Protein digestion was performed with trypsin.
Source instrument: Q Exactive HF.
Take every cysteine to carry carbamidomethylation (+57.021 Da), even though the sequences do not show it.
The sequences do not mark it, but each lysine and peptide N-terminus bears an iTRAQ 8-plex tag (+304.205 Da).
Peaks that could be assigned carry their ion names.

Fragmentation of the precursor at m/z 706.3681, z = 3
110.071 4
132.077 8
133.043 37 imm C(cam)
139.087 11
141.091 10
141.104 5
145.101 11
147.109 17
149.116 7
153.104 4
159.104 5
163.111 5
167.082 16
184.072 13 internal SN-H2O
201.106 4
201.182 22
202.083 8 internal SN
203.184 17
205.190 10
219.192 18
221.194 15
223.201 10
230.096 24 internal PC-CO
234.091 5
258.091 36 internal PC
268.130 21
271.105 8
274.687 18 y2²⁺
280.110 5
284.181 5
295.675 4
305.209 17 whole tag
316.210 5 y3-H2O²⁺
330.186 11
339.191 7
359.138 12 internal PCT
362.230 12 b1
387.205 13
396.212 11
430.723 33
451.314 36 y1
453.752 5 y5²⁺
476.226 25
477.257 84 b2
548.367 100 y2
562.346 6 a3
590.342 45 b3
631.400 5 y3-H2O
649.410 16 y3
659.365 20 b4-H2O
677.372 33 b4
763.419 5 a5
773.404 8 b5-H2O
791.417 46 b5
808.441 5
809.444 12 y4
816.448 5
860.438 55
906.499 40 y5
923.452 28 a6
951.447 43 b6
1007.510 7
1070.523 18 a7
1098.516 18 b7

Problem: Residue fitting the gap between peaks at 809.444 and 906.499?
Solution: Here the gap is 97.055, a match for proline (P) with its residue mass of 97.053.

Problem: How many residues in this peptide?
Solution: Length: 13 residues.

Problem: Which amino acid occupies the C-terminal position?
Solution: K (lysine).

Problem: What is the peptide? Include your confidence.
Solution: {"GDLSNCFIPCTPK": "confident, 99%"}

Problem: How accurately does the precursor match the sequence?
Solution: Theoretical m/z = 706.3708, thus error = -3.9 ppm.